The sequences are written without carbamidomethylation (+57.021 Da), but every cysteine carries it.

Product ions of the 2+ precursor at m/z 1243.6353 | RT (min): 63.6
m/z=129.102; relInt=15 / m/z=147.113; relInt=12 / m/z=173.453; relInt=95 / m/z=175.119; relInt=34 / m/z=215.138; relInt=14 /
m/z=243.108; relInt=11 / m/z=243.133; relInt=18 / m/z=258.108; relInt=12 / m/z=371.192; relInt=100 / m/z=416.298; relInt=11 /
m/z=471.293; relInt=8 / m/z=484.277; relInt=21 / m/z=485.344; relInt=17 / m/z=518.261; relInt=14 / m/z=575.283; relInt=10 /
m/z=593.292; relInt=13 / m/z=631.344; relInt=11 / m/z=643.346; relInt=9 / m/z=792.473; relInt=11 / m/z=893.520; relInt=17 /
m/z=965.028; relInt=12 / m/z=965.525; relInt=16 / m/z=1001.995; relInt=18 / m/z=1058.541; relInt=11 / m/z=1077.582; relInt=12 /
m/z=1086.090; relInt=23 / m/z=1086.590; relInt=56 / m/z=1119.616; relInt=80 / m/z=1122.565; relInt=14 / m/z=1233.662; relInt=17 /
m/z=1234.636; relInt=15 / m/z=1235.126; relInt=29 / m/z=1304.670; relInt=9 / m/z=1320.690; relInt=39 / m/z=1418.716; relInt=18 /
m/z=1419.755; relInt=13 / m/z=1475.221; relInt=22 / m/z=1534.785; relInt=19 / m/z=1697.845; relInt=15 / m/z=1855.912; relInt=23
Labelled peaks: {"175.119": "y1 +R", "416.298": "y3 +LK", "792.473": "y6 +QTF", "893.520": "y7 +T", "1119.616": "y9 +PE", "1233.662": "y10 +N", "1320.690": "y11 +S", "1419.755": "y12 +V", "1534.785": "y13 +D", "1697.845": "y14 +Y", "1855.912": "y16 +GT", "1001.995": "y17^2+ +F", "1058.541": "y18^2+ +I", "1122.565": "y19^2+ +Q", "243.133": "b2 +IE", "371.192": "b3 +Q", "484.277": "b4 +I", "631.344": "b5 +F", "215.138": "a2", "1234.636": "p-H2O^2+", "1235.126": "p-NH3^2+", "258.108": "int. EQ", "518.261": "int. EQIF"}
Ranked matches:
- IEQIFGTYDVSNPETQTFLKR [high]
PTMs: none | Theoretical neutral mass: 2485.2489 Da | Precursor mass error: +2.9 ppm | Matched intensity: 61% | Neutral mass: 2485.256 Da

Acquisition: Species in the dataset: Sulfurospirillum multivorans and Sulfurospirillum cavolei NBRC 109482. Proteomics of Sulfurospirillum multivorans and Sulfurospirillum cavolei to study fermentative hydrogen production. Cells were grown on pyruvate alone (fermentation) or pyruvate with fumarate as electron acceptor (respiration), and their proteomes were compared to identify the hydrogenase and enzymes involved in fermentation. Experimental condition: material: cells; extract: crude extract, short SDS gel cleanup. Proteins were digested with trypsin. The instrument was Orbitrap Fusion, and the fragmentation method was HCD.